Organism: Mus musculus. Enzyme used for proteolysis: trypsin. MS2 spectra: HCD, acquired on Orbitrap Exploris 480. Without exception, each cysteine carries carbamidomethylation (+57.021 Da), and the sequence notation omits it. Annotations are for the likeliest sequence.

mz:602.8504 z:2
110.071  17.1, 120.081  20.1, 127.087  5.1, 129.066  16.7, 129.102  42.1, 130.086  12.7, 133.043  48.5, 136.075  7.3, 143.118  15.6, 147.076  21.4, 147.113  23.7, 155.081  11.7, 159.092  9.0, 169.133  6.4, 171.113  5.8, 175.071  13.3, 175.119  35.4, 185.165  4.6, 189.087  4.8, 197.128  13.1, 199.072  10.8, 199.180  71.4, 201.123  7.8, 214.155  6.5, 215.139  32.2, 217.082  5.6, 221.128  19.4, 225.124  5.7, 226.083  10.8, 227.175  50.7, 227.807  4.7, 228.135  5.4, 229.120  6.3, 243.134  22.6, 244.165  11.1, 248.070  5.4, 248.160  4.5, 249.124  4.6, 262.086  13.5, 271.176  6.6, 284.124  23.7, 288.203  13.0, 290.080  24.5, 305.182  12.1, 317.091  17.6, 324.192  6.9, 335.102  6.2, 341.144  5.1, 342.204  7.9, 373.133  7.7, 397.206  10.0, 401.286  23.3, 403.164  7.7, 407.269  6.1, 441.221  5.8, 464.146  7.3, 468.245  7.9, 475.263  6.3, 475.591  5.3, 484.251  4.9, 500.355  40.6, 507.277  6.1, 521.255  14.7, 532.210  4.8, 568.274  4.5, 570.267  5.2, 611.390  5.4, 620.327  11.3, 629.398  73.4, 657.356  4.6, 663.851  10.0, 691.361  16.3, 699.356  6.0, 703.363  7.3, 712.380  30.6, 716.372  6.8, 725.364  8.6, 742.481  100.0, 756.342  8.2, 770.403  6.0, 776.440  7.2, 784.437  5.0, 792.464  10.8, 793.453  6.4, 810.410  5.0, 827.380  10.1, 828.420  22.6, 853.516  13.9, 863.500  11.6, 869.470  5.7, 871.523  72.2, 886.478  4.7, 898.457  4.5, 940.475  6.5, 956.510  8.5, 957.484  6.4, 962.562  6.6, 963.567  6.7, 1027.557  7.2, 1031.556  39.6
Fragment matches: 120.081 -> immonium F, 129.102 -> y1-18, 130.086 -> y1-17, 147.113 -> y1, 215.139 -> a2, 225.124 -> b2-18, 243.134 -> b2, 324.192 -> b3-18, 342.204 -> b3, 407.269 -> y3, 792.464 -> y7, 863.500 -> y8, 962.562 -> y9, 963.567 -> y9 13C
Peptide call: Q[Deamidated]IVAGTNLFIK
Confidence: 65%
Also possible: other (35%)
Precursor neutral mass: 1203.686 Da